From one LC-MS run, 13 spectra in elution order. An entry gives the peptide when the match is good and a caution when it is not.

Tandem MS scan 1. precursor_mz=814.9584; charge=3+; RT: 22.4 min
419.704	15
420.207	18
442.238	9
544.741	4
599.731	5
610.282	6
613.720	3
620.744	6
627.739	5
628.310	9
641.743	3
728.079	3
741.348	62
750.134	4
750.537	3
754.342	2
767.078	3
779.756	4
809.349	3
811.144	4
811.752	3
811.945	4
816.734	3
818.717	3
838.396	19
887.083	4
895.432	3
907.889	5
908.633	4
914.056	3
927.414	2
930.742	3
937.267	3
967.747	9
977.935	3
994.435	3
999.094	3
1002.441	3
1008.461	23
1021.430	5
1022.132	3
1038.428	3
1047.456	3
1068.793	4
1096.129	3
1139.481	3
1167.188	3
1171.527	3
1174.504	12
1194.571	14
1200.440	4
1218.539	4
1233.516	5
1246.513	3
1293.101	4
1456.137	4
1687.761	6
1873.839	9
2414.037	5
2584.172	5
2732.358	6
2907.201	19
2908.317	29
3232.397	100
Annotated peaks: no assignments
Likeliest peptide: unknown

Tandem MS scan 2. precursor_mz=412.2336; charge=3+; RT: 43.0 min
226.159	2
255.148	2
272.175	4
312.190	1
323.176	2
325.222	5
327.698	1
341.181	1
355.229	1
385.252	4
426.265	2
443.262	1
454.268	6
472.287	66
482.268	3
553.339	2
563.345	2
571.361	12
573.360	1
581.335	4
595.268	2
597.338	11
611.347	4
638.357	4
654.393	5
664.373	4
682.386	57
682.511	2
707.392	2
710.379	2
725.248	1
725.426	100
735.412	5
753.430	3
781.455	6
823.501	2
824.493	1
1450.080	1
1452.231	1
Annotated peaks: no assignments
Likeliest peptide: no reliable match

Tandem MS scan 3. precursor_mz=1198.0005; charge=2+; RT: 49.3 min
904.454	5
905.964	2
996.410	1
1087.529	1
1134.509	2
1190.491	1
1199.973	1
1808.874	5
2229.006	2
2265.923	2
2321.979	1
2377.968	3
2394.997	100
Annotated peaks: no assignments
Likeliest peptide: unassigned

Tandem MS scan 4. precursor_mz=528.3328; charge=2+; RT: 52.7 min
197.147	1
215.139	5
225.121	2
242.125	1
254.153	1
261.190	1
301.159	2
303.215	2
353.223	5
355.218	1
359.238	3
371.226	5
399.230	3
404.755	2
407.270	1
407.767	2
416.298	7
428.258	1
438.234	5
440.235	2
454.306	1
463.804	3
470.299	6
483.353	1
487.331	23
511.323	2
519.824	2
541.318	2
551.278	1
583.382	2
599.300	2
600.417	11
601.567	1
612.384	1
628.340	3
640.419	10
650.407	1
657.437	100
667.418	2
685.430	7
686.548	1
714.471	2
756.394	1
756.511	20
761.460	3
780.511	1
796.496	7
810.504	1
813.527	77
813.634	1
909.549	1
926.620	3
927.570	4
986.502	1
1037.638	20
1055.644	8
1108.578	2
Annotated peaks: 215.139 a2 | 225.121 b2-H2O | 303.215 y2 | 371.226 a4 | 399.230 b4 | 407.270 y8 2+ | 416.298 y3 | 438.234 b5-H2O | 463.804 y9 2+ | 487.331 y4 | 519.824 parent-NH3 2+ | 583.382 y5-NH3 | 600.417 y5 | 640.419 y6-NH3 | 657.437 y6 | 756.511 y7 | 796.496 y8-NH3 | 813.527 y8 | 909.549 b9 | 926.620 y9
Likeliest peptide: ELGVGIALRK (confidence 0.99)
Calculated mass: 1054.6499 Da
Species: Homo sapiens

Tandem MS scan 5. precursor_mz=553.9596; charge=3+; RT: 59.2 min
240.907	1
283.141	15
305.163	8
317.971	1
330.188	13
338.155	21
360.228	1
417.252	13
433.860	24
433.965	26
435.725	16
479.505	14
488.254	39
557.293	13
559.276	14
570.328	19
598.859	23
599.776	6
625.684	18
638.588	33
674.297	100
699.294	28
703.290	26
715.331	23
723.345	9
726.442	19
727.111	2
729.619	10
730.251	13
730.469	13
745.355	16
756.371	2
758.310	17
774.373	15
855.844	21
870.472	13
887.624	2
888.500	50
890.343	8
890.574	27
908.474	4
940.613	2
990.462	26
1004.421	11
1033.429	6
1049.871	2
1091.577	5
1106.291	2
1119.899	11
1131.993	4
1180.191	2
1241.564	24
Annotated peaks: no assignments
Likeliest peptide: unassigned

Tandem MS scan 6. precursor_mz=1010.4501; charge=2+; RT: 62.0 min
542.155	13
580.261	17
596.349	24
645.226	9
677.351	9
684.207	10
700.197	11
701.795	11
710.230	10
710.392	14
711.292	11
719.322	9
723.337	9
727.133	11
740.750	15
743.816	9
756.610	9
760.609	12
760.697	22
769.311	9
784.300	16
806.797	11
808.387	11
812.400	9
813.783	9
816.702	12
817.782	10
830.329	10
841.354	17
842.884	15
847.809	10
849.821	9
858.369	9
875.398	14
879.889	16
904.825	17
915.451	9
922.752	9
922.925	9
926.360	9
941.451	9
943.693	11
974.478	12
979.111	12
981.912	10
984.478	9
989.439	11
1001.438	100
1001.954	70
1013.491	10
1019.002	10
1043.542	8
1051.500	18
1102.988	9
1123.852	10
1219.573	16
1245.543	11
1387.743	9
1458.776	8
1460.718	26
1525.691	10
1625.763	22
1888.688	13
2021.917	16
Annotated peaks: no assignments
Likeliest peptide: unassigned

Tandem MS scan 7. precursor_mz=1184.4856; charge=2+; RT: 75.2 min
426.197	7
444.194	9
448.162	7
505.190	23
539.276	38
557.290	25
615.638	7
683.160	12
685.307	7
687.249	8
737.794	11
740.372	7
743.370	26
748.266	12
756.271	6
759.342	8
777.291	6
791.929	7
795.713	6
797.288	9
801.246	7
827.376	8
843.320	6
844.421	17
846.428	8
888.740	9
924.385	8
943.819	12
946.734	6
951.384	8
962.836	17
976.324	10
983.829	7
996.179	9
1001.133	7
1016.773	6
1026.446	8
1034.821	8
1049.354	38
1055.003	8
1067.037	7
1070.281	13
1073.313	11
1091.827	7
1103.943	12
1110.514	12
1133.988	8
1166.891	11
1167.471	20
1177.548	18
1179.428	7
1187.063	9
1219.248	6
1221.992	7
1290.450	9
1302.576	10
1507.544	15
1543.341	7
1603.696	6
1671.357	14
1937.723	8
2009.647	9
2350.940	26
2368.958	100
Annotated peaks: no assignments
Likeliest peptide: unassigned

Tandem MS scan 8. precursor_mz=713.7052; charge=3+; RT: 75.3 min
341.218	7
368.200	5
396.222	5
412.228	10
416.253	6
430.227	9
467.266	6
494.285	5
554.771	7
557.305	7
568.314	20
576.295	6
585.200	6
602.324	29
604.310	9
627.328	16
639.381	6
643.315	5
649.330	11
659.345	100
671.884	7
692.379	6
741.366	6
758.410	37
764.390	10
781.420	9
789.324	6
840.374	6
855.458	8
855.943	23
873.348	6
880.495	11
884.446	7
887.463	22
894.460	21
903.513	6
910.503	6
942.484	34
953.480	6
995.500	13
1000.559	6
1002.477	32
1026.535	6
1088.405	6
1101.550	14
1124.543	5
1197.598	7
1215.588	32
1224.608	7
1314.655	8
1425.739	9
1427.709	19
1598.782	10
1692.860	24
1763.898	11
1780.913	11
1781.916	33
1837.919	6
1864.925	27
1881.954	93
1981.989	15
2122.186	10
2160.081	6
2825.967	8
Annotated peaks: 659.345 y11-NH3 2+ | 1763.898 b16-NH3 | 1780.913 b16 | 1864.925 y16-NH3 | 1881.954 y16
Likeliest peptide: IGSTIFGERDYSKKPTPDK (confidence 0.35)

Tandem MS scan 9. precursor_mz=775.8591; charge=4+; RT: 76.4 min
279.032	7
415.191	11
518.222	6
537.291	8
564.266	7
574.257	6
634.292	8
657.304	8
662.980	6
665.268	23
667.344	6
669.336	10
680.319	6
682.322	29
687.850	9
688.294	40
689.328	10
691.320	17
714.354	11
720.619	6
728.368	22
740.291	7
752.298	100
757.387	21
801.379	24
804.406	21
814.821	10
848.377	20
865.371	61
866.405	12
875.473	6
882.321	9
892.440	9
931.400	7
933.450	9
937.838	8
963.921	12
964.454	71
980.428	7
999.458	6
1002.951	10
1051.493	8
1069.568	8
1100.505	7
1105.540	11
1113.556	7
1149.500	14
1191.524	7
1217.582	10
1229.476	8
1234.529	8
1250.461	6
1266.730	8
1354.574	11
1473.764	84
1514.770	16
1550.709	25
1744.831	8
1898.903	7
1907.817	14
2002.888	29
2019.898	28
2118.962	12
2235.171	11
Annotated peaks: no assignments
Likeliest peptide: no peptide assigned

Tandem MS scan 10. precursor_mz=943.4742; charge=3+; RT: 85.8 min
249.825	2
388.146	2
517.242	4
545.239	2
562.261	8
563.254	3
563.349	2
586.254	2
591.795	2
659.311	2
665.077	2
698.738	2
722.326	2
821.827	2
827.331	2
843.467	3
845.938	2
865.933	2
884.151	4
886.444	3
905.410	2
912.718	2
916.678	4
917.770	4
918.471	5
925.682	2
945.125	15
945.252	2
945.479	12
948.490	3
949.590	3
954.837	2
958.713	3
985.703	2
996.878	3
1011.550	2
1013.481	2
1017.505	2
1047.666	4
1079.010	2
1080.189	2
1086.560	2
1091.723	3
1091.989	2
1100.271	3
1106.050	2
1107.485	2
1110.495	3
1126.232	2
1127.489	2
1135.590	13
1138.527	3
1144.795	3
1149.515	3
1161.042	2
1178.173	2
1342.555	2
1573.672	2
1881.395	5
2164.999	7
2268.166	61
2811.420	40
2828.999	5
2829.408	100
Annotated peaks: no assignments
Likeliest peptide: unknown

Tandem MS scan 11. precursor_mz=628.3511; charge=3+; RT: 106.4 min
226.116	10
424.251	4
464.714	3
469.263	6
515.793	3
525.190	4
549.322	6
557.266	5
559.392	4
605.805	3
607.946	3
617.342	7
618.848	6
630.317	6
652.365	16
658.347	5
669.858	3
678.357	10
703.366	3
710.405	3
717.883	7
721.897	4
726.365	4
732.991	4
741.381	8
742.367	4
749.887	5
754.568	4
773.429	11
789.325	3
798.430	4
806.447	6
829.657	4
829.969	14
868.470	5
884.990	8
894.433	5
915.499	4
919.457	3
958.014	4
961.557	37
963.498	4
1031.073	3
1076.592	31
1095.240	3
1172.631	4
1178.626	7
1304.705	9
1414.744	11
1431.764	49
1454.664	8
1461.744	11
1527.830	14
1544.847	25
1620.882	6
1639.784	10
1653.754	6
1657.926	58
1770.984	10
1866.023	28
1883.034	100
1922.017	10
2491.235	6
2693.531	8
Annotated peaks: no assignments
Likeliest peptide: unassigned

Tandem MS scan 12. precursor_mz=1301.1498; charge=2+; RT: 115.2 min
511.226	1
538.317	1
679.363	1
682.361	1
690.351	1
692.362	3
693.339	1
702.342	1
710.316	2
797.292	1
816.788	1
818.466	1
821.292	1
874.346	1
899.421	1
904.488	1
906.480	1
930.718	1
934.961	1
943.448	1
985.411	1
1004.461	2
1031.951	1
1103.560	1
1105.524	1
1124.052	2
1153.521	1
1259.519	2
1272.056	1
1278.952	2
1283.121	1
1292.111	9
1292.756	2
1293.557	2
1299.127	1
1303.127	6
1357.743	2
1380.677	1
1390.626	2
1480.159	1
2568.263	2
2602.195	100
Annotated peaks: no assignments
Likeliest peptide: VPQSVVDEEDSGLQSTLEASLELR (confidence 0.30)

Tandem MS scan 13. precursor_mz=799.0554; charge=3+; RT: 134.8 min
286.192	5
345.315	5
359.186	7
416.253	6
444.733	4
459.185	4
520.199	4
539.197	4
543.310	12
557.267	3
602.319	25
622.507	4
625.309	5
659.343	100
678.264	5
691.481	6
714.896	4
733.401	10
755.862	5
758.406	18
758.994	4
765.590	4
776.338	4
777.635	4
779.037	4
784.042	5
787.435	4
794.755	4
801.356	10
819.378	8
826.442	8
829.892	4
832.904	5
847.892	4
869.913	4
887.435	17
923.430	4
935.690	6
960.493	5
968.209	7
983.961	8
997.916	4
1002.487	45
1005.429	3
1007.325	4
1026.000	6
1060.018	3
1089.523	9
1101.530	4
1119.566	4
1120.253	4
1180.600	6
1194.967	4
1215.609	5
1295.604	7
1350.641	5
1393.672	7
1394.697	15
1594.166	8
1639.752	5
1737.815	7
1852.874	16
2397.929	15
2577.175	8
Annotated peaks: 733.401 y6 | 887.435 b16-NH3 2+ | 1002.487 y9 | 1215.609 y11 | 1393.672 b12
Likeliest peptide: DGNDHSLWRVNVGDPKSQWGK (confidence 0.50)

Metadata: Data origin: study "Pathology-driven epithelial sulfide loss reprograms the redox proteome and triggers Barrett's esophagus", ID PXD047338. Species: Homo sapiens. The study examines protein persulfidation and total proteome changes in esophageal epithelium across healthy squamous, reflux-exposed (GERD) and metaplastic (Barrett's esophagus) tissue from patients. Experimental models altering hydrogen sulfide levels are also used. Sample conditions: material: esophageal biopsy. Digestion enzyme: trypsin. The mass spectrometer used for acquisition was timsTOF Pro 2.